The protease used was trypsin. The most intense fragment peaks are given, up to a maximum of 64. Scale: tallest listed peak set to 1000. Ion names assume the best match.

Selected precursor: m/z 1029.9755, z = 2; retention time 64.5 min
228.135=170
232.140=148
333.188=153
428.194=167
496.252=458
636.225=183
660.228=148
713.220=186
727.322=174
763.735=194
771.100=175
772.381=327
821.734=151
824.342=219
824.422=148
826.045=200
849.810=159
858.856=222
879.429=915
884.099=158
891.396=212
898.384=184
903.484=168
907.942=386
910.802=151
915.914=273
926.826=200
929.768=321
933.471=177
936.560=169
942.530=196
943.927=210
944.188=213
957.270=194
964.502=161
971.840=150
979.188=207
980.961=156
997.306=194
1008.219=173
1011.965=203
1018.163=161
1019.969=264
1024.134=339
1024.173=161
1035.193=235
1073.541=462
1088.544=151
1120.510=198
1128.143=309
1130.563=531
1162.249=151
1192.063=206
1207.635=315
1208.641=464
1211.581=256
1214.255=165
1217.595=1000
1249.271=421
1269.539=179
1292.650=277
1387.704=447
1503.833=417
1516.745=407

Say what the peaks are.
y2 +GR: 232.14
y3 +T: 333.19
y4 +Y: 496.25
y9: 1073.54
y10 +G: 1130.56
y11 +S: 1217.60
y13 +GL: 1387.70
y14 +E: 1516.75
y17++ +PGS: 879.43
y18++ +G: 907.94
b9-H2O: 824.34
b14-H2O: 1269.54

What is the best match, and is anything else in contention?
EDGPGSEGLSGPGFYLYTGR
Reliability: 99%
Alternatives: none found